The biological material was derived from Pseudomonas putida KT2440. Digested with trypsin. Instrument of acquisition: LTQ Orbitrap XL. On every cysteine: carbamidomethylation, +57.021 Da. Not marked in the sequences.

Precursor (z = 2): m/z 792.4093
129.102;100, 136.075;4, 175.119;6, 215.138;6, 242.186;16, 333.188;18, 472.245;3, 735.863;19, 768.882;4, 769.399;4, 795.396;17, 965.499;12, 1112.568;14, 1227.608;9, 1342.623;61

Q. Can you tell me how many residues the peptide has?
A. 14 residues.

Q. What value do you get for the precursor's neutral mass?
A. Taking the proton mass 1.00728 off the m/z and then multiplying by 2 gives 1582.804 Da.

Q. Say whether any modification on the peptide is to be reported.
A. Affirmative: deamidation on N3.

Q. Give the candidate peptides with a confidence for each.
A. LKN(deam)DFGIYALDTGR, probability 0.99

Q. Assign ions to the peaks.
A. imm Y (136.08); y1 (175.12); b2 (242.19); y3 (333.19); b4 (472.25); y13++ (735.86); y7 (795.40); y9 (965.50); y10 (1112.57); y11 (1227.61); y12 (1342.62)

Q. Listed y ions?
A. y1, y3, y7, y9, y10, y11, y12 and y13.

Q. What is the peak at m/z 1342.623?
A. m/z 1342.623 is labelled y12, which refers to the last 12 residues (NDFGIYALDTGR), charge 1+.

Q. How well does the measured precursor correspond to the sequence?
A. m/z (calc) = 792.4068; error = +3.1 ppm.